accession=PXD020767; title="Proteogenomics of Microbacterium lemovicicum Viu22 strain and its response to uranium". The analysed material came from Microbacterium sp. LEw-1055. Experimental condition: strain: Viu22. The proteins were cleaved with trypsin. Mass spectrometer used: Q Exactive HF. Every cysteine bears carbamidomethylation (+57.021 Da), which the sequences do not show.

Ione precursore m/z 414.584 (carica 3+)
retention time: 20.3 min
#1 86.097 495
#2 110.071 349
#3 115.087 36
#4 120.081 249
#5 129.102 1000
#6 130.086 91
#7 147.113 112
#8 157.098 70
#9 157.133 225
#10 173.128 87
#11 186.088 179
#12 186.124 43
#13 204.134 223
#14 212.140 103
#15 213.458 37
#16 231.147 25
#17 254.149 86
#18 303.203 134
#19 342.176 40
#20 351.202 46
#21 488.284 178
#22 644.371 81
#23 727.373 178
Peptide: KKPPFGVGQVGK - 0.99
PTMs: none; Bond coverage: 6 of 11; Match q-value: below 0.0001; Precursor neutral mass: 1240.730 Da
Assignments:
- 120.081: immonium F
- 129.102: b2 2+
- 130.086: y1-NH3
- 147.113: y1
- 157.098: int. GV
- 186.088: int. GQ
- 186.124: y2-H2O
- 204.134: y2
- 303.203: y3
- 342.176: int. GVGQ
- 488.284: y5
- 644.371: y7